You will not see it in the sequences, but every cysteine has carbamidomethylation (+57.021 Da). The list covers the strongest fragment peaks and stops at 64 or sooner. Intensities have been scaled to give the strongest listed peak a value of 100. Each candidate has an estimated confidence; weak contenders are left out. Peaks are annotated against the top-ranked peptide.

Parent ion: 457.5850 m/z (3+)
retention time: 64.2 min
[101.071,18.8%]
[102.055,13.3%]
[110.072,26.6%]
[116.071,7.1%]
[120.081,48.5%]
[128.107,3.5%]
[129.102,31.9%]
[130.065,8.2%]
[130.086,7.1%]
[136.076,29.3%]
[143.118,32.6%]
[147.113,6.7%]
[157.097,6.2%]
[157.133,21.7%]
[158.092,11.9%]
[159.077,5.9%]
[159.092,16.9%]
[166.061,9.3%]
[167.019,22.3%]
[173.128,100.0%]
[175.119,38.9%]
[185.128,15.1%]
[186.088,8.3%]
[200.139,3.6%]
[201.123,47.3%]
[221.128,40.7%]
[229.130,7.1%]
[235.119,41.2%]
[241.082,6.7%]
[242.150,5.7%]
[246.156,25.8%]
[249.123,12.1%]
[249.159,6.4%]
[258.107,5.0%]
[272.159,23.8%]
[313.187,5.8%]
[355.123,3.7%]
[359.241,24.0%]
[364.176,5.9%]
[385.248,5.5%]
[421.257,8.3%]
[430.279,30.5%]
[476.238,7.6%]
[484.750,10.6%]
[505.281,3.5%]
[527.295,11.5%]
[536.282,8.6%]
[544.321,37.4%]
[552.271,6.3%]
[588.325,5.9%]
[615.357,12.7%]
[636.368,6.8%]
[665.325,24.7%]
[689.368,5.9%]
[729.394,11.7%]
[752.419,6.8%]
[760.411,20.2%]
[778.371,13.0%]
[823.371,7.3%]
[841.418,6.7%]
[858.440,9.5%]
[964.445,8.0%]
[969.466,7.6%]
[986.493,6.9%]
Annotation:
175.119,y(1)
246.156,y(2)
359.241,y(3)
430.279,y(4)
544.321,y(5)
615.357,y(6)
729.394,y(7)
858.440,y(8)
986.493,y(9)
201.123,b(2)
272.159,b(3)
385.248,b(4)
158.092,y(1)-17
229.130,y(2)-17
527.295,y(5)-17
841.418,y(8)-17
969.466,y(9)-17
484.750,y(9)-18^2+
173.128,a(2)
157.133,internal LA-28
185.128,internal LA
186.088,internal NA
242.150,internal IQ
258.107,internal QE
313.187,internal AIQ
101.071,imm(Q)
102.055,imm(E)
Ranked matches:
#1 SLAIQENANALAR: firm, 99%
Formula: C57H99N19O20
Calculated monoisotopic mass: 1369.7314 Da
Mass error: +1.3 ppm
Cleavages seen: 11 of 12
Source protein: Fructose-bisphosphate aldolase B (ALDOB, P05062)
Measured neutral mass: 1369.733 Da
Residues whose order the peaks leave open: S1-L2

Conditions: The sample comes from Homo sapiens. The sample: method: Q Exactive, LC-MS/MS. Fragmented by HCD.